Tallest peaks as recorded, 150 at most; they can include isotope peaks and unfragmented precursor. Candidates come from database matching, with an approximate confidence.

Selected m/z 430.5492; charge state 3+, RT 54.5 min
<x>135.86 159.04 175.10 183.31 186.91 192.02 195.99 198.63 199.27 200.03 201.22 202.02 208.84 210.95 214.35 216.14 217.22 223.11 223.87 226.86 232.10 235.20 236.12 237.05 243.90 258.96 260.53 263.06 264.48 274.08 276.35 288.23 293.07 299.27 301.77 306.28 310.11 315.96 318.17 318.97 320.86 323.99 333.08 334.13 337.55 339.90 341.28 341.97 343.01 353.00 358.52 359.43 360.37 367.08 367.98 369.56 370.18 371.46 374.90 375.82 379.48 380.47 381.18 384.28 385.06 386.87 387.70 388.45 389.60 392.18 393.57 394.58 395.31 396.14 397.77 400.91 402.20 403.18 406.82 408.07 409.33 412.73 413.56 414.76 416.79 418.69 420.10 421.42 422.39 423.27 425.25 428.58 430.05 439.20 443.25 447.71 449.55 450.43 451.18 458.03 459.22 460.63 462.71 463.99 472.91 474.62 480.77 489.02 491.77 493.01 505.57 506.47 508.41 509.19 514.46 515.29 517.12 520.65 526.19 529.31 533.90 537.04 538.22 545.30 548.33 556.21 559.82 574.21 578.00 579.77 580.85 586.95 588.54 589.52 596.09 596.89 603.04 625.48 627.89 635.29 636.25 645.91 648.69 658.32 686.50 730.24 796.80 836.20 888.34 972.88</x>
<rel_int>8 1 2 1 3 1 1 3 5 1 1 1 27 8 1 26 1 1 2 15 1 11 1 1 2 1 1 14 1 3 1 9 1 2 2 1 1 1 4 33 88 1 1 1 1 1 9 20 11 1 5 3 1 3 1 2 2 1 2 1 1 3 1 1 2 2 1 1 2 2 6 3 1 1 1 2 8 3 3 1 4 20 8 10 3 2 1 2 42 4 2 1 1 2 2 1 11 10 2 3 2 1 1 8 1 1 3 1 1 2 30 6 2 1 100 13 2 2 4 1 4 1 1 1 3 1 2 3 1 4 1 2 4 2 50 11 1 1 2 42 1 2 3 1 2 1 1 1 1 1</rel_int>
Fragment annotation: a2 (235.20); b2 (263.06); b3 (392.18); y4 (402.20); y4 M+1 (403.18); y8^2+ (449.55); y9^2+ (514.46); y10^2+ (596.09)
Peptide matches:
- VYEIHDMGIGR - very strong, 98%
Molecular formula: C56H88N16O17S | Source protein: Alkyl hydroperoxide reductase C (ahpC, A0A4P9CA12) | Residues: 134-144 | Precursor neutral mass: 1288.626 Da

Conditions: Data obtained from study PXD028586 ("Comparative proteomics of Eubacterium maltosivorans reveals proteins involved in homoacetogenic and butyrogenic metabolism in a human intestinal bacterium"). Sample source (organism): Eubacterium maltosivorans. Conditions of this sample: material: cells; time: late exponential phase. Proteolytic enzyme: trypsin. The peptide ions were fragmented by CID; the mass spectrometer was LTQ Orbitrap. Low-resolution MS/MS; allow 0.5 m/z on fragment masses.